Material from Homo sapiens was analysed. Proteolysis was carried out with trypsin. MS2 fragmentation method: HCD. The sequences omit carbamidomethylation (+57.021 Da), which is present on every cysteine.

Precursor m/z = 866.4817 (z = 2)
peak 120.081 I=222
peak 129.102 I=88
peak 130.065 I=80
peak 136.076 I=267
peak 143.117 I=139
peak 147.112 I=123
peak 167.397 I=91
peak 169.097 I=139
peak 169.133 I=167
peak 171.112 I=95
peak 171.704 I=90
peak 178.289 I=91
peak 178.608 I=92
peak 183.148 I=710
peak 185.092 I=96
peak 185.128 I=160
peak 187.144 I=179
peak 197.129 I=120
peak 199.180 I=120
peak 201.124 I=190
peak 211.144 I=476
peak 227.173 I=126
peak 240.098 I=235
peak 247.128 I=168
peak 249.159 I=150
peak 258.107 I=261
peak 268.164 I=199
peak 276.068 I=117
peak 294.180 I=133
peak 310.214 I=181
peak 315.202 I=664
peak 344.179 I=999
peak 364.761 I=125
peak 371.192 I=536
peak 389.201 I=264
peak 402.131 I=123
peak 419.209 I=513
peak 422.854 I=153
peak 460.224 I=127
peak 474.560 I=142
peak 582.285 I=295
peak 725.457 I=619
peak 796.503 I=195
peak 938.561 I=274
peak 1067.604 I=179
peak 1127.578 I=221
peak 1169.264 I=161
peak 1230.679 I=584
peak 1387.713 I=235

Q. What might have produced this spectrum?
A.
#1 ISSTLYQ(deam)AAAPVLTPAK (near certain, 99%)

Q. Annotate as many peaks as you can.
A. 147.112 -> y(1), 315.202 -> y(3), 725.457 -> y(7), 796.503 -> y(8), 938.561 -> y(10), 1067.604 -> y(11), 1230.679 -> y(12), 201.124 -> b(2), 389.201 -> b(4), 129.102 -> y(1)-H2O, 371.192 -> b(4)-H2O, 268.164 -> int(APV), 310.214 -> int(PVL), 136.076 -> Y immonium

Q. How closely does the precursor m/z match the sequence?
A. The calculated m/z is 866.4800, so the error is +2.0 ppm.